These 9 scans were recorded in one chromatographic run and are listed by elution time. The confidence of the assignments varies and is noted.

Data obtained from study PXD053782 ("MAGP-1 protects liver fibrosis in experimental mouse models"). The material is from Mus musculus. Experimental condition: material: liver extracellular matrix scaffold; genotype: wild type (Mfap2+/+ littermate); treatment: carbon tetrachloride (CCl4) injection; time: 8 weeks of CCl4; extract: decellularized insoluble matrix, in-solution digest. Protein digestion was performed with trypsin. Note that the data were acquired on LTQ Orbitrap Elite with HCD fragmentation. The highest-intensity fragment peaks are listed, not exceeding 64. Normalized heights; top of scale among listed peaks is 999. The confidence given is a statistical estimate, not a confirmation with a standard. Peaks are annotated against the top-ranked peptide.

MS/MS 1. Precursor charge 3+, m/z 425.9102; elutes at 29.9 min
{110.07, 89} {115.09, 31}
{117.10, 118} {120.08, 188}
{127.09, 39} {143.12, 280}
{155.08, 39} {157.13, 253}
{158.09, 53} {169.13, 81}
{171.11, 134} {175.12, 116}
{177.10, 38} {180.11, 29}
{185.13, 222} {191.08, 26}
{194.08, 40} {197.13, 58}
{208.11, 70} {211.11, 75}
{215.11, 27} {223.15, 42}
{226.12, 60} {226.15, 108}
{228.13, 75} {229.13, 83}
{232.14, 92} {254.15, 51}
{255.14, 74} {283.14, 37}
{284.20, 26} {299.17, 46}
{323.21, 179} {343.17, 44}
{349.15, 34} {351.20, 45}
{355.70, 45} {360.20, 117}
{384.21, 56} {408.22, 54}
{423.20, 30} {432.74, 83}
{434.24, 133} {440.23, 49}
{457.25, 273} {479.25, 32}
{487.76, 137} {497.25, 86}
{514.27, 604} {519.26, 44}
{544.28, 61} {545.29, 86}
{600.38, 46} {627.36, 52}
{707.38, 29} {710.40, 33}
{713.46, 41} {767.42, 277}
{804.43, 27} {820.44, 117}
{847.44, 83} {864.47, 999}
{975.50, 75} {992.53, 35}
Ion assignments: int(PG-CO) 127.09, int(AV-CO) 143.12, int(PG) 155.08, a2 157.13, y1-NH3 158.09, int(T(-h2o)L-CO) 169.13, int(AV) 171.11, y1 175.12, b2 185.13, int(T(-h2o)L) 197.13, y2-NH3 215.11, int(QP) 226.12, int(VQ) 228.13, y4++ 229.13, y2 232.14, int(GT(-h2o)L) 254.15, int(QPG) 283.14, b3 284.20, int(AVQ) 299.17, y3-NH3 343.17, int(PGT(-h2o)L) 351.20, y7++ 355.70, y3 360.20, y8++ 384.21, int(PGT(-h2o)LG) 408.22, y9++ 432.74, y4-NH3 440.23, y4 457.25, y10-H2O++ 487.76, y5-NH3 497.25, y5 514.27, y6 627.36, y7 710.40, y8 767.42, y9-NH3 847.44, y9 864.47, y10-NH3 975.50, y10 992.53
Proposed peptides:
1. IAVQPGT(-h2o)LGPQGR (confidence 90%)
From protein: Collagen alpha-2(IV) chain (Col4a2, P08122); Protein's organism: Mus musculus

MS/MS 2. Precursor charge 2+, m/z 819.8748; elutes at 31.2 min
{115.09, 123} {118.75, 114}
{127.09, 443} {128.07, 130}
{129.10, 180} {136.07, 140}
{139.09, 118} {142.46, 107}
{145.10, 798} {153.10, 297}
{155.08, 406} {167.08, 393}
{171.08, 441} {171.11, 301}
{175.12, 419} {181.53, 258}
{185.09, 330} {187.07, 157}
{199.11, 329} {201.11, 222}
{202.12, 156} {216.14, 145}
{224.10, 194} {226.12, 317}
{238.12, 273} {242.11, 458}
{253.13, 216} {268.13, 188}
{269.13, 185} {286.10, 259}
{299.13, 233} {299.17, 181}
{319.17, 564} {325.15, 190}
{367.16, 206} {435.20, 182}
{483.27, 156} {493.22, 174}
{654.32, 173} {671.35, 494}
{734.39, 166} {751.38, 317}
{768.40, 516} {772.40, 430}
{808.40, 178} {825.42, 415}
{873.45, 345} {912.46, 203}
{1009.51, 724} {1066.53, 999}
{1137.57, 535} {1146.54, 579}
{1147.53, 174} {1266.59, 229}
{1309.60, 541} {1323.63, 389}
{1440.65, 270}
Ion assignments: immonium Y 136.07, a2 171.11, y1 175.12, b2 199.11, y3 319.17, y7 772.40, y8 873.45, y11 1146.54, y12 1309.60, y13 1440.65
Proposed peptides:
1. TPMYGSQ(deam)TPLQDGSR (confidence 95%)
From protein: Transcription elongation factor SPT5 (Supt5h, O55201); Protein's organism: Mus musculus

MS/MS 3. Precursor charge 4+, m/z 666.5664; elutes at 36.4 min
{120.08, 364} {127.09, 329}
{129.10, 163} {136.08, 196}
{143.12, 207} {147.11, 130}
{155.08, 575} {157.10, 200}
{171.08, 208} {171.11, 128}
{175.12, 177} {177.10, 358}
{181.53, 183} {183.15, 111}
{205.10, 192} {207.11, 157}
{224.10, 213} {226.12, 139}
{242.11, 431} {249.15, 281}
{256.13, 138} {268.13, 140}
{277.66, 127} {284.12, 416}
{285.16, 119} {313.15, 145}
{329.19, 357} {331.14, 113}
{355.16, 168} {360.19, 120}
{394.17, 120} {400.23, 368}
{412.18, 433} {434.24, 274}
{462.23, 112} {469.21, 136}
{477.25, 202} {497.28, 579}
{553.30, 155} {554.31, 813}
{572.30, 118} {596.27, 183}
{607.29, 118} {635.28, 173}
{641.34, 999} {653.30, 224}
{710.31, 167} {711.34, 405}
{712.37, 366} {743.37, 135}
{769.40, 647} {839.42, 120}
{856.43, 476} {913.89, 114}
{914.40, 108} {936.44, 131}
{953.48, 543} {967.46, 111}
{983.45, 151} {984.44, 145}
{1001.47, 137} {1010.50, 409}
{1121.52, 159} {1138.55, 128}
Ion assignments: immonium F 120.08, int(GP-CO) 127.09, int(GL-CO) 143.12, int(GP) 155.08, int(P(ox)G) 171.08, int(GL) 171.11, y1 175.12, a2 177.10, b2 205.10, int(GSP-H2O) 224.10, int(GPA) 226.12, int(GSP) 242.11, y5++ 249.15, int(GPP(ox)) 268.13, y6++ 277.66, int(PGE) 284.12, int(PSGA) 313.15, y3 329.19, b4-H2O 331.14, y4 400.23, int(PGEQ) 412.18, a5 434.24, b5 462.23, int(PGEQG) 469.21, y11++ 477.25, y5 497.28, y6 554.31, y7 641.34, y16++ 711.34, y8 712.37, y9 769.40, y10 856.43, y11 953.48, b11-H2O 983.45, b11-NH3 984.44, b11 1001.47, y12 1010.50, y13-NH3 1121.52, y13 1138.55
Proposed peptides:
1. GFSGLQGPP(ox)GSPGSPGEQGPSGASGPAGPR (confidence 55%)
2. GFSGLQGPPGSP(ox)GSPGEQGPSGASGPAGPR (confidence 15%)
3. other (confidence 30%)

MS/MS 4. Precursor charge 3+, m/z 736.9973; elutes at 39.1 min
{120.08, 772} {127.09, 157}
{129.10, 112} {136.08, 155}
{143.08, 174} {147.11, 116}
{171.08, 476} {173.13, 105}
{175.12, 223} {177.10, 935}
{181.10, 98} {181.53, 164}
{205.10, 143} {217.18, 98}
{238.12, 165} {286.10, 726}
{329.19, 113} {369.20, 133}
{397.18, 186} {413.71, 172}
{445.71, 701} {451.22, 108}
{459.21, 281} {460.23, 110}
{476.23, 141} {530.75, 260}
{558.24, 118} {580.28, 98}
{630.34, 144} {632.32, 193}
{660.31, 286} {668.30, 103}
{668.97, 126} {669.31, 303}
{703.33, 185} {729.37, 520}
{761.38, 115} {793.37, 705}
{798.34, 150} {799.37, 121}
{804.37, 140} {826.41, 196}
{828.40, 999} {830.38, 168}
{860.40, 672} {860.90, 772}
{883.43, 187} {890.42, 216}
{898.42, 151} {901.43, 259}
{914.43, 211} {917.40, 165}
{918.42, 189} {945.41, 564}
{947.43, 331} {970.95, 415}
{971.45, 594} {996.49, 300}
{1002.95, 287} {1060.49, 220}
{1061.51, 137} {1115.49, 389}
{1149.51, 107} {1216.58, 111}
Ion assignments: immonium F 120.08, y1 175.12, a2 177.10, b2 205.10, int(P(ox)GD) 286.10, y3 329.19, y7++ 397.18, y8-CH4SO++ 413.71, y8++ 445.71, y4-NH3 459.21, y4 476.23, y10++ 530.75, int(P(ox)GREGF) 660.31, y19+++ 668.97, y7-CH4SO 729.37, y7 793.37, b8-H2O 798.34, y16-CH4SO++ 828.40, y16++ 860.40, y16++ M+1 860.90, y8 890.42, b9 945.41, y9 947.43, y19-CH4SO++ 970.95, y19-CH4SO++ M+1 971.45, y10-CH4SO 996.49, y19++ 1002.95, y10 1060.49, b11 1149.51
Proposed peptides:
1. GFP(ox)GDP(ox)GREGFP(ox)GPP(ox)GFM(ox)GPR (confidence 70%)
2. other (confidence 30%)

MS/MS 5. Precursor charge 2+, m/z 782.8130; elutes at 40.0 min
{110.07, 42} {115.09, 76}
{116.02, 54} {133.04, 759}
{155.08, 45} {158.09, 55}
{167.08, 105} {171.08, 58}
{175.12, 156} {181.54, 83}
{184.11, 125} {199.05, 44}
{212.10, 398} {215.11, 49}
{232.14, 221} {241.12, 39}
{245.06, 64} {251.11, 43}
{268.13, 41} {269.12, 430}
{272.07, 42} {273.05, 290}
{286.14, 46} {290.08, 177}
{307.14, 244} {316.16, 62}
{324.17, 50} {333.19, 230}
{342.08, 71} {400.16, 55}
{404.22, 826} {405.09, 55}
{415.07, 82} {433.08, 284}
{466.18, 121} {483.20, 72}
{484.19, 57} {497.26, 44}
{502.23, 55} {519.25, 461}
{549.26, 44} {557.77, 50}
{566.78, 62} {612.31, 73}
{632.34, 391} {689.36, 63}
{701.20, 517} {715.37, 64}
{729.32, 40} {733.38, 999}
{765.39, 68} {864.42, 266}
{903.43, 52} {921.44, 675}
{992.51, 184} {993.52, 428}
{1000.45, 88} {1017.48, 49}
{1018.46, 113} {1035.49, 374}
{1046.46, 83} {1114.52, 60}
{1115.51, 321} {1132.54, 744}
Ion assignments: a1 116.02, immonium C(cam) 133.04, y1-NH3 158.09, y1 175.12, int(PN-CO) 184.11, int(PN) 212.10, y2-NH3 215.11, y2 232.14, a2 245.06, int(PNG) 269.12, int(EC(cam)-H2O) 272.07, b2 273.05, int(EC(cam)) 290.08, y3-NH3 316.16, y3 333.19, int(PNGM) 400.16, y4 404.22, a3 405.09, b3-H2O 415.07, b3 433.08, y5-NH3 502.23, y5 519.25, y11-H2O++ 557.77, y11++ 566.78, y6 632.34, b6 701.20, y7-H2O 715.37, y7 733.38, y8 864.42, y9-H2O 903.43, y9 921.44, y10-H2O 1017.48, y10-NH3 1018.46, y10 1035.49, y11-H2O 1114.52, y11-NH3 1115.51, y11 1132.54
Proposed peptides:
1. C(pyrocam)EC(cam)PNGMTLDATGR (confidence 75%)
2. other (confidence 25%)

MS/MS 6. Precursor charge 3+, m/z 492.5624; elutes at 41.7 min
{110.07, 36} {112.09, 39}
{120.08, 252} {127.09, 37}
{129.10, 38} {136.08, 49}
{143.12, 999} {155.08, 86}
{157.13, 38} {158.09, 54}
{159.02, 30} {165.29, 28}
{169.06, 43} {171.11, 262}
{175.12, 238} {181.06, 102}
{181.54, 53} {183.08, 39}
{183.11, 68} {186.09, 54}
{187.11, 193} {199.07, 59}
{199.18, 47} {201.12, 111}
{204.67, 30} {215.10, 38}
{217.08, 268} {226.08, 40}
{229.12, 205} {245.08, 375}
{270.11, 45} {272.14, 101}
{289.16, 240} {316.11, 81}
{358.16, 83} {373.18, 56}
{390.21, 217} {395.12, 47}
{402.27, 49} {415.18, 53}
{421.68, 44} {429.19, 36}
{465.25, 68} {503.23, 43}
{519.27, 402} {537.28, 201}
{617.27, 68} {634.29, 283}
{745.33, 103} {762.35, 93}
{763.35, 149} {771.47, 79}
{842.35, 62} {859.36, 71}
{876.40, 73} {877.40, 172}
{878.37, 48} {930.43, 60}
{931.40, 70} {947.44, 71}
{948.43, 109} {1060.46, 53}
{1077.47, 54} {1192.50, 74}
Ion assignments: immonium R-NH3 112.09, immonium F 120.08, a2 143.12, y1-NH3 158.09, b2 171.11, y1 175.12, int(AN) 186.09, int(ID-CO) 201.12, int(DE-CO) 217.08, int(NQ(-nh3)) 226.08, int(ID) 229.12, int(DE) 245.08, y2-NH3 272.14, y2 289.16, int(DEA) 316.11, int(IDE) 358.16, y3-NH3 373.18, y3 390.21, y4-H2O 519.27, y4 537.28, y5-H2O 634.29, y6-H2O 745.33, y6 763.35, y7-H2O 859.36, y7 877.40, y8-H2O 930.43, y8-NH3 931.40, y8 948.43, y9-NH3 1060.46, y9 1077.47, y10 1192.50
Proposed peptides:
1. GLIDEANQ(-nh3)DFTNR (confidence 40%)
2. GLIDEAN(-nh3)QDFTNR (confidence 30%)
3. other (confidence 30%)

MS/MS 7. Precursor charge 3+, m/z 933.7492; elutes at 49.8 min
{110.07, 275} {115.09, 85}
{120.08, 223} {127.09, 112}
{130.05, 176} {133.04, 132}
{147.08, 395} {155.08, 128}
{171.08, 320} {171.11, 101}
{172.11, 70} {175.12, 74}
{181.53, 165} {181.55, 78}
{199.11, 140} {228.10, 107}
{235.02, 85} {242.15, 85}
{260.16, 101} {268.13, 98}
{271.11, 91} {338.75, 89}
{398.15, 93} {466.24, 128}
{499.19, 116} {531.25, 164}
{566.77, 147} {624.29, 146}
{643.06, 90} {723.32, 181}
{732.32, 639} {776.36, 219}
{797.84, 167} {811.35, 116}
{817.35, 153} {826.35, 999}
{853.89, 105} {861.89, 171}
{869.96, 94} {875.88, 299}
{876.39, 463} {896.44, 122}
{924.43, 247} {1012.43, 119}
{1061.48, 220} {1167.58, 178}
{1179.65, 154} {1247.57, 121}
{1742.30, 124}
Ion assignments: immonium H 110.07, y1-NH3 130.05, immonium C(cam) 133.04, y1 147.08, int(PT-CO) 171.11, int(PT) 199.11, y2-H2O 242.15, y2 260.16, b4 466.24, b10++ 531.25, b11++ 566.77, b12++ 624.29, b14-H2O++ 723.32, b14++ 732.32, y7 776.36, b15++ 797.84, b8 811.35, b16-H2O++ 817.35, b16++ 826.35, b17++ 875.88, b17++ M+1 876.39, a9 896.44, b9 924.43, b19++ 1012.43, b10 1061.48, b12 1247.57
Proposed peptides:
1. RPPDAGGC(cam)LHADTDMGVLC(cam)PTGC(cam)TLQ (confidence 99%)
From protein: Fibrinogen beta chain (Fgb, Q8K0E8); Protein's organism: Mus musculus

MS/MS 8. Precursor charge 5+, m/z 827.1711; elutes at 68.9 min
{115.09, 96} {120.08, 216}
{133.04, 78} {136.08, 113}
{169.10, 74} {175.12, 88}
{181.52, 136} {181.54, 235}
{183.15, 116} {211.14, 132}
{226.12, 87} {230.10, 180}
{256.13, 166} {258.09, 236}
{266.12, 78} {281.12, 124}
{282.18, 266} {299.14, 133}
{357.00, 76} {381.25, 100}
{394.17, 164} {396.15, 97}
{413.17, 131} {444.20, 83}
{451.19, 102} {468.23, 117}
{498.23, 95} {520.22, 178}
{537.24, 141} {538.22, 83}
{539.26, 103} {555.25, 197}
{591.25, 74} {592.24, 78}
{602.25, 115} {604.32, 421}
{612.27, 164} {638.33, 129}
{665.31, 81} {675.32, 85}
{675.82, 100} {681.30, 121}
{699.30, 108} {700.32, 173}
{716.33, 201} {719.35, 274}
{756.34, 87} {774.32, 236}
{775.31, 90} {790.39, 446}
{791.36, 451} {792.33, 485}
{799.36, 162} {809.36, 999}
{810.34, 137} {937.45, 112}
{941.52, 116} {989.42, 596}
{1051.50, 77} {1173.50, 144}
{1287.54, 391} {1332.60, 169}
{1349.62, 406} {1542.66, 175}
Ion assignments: immonium F 120.08, immonium C(cam) 133.04, y1 175.12, int(PAS) 256.13, int(PSN-H2O) 281.12, int(PLA) 282.18, int(PSN) 299.14, int(PLAV) 381.25, int(PC(cam)PL) 468.23, int(PC(cam)PLA) 539.26, y5 604.32, int(PC(cam)PLAV) 638.33, y12++ 675.32, y12++ M+1 675.82, b6 700.32, y13-NH3++ 716.33, y6 719.35, y7 790.39, y8 937.45, b9 989.42, y9 1051.50, b11 1173.50, b12 1287.54, y12-NH3 1332.60, y12 1349.62, b15 1542.66
Proposed peptides:
1. C(pyrocam)RPGFVSSDPSNPASPC(cam)VSC(cam)PC(cam)PLAVPSNNFADGC(cam)VLR (confidence 35%)
2. other (confidence 65%)

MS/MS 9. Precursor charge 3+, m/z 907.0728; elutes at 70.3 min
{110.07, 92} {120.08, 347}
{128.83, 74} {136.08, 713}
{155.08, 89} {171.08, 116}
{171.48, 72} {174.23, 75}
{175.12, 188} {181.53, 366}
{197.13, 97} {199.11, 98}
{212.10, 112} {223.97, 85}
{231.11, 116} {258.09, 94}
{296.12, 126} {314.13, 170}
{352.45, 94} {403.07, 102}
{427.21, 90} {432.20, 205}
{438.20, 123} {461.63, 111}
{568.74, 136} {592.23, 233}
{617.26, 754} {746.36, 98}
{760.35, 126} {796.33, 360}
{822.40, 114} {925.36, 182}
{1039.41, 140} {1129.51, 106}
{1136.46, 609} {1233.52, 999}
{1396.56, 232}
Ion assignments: immonium F 120.08, immonium Y 136.08, y1 175.12, int(PN) 212.10, b2-H2O 231.11, int(C(cam)P) 258.09, int(PDT-H2O) 296.12, int(PDT) 314.13, y3 432.20, int(PPNE) 438.20, y9++ 568.74, y4 592.23, y10++ 617.26, y6 796.33, y7 925.36, y8 1039.41, y9 1136.46, y10 1233.52
Proposed peptides:
1. FTAPDTLFAN(deam)GSVYPPNEGFC(cam)PC(cam)R as its M+1 isotope (confidence 90%)
From protein: Scavenger receptor class B member 1 (Scarb1, Q61009); Protein's organism: Mus musculus